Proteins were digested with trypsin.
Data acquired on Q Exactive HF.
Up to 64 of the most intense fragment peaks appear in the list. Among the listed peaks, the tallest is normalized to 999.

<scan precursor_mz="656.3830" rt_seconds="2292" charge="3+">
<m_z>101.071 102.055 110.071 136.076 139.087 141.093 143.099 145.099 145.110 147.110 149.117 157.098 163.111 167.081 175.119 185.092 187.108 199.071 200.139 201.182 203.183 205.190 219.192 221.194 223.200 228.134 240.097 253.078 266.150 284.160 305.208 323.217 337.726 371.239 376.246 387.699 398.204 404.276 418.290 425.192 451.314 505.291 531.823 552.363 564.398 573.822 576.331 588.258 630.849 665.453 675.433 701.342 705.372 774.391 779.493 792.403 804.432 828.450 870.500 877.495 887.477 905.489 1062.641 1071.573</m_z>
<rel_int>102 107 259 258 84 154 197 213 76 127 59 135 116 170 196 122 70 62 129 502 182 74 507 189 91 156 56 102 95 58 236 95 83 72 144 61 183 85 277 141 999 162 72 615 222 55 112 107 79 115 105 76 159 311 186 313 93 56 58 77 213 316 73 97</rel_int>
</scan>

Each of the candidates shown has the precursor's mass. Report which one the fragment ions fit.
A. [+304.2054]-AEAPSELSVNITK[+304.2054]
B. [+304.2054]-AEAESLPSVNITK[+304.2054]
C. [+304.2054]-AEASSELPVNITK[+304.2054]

B, namely [+304.2054]-AEAESLPSVNITK[+304.2054].

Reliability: 0.99
Assignments: y1 at 451.314 | y2 at 552.363 | b6 at 905.489 | b5 at 792.403 | b5-H2O at 774.391 | b6-H2O at 887.477 | y4 at 779.493 | int. PSVN at 398.204 | b2 at 505.291 | b4 at 705.372 | b1 at 376.246 | y3 at 665.453 | b3 at 576.331 | immonium E at 102.055 | b8-H2O at 1071.573 | int. PSV-H2O at 266.150 | a6 at 877.495 | y7 at 1062.641 | y7²⁺ at 531.823 | int. PSV at 284.160